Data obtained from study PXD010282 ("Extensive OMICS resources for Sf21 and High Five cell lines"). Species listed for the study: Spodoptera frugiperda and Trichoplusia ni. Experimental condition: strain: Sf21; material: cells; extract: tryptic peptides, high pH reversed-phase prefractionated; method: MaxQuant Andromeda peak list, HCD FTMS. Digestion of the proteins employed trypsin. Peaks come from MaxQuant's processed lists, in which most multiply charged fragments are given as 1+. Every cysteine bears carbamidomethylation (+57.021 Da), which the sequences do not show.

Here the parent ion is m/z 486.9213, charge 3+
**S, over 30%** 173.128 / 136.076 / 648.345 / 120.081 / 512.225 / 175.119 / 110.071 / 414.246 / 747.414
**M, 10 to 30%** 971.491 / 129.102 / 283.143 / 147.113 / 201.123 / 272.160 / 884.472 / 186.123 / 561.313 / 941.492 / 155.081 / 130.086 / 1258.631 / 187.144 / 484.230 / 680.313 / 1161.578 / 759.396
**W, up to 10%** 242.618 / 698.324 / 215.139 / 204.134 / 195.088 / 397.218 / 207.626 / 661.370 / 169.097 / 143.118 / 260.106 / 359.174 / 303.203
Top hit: SLPGYGHVSFPAAR (0.99)
PTMs: none
Formula: C67H99N19O18
Error: +0.4 ppm
Observed mass: 1457.742 Da
Ion assignments: imm(H) at 110.07, imm(F) at 120.08, imm(Y) at 136.08, internal PG at 155.08, internal PA at 169.10, a(2) at 173.13, y(1) at 175.12, internal GH at 195.09, b(2) at 201.12, y(4) 2+ at 207.63, y(4)-NH3 at 397.22, y(4) at 414.25, internal PGYGH at 512.23, y(5) at 561.31, y(6) at 648.35, y(7) at 747.41, y(8) at 884.47, y(9) at 941.49, y(11) at 1161.58, y(12) at 1258.63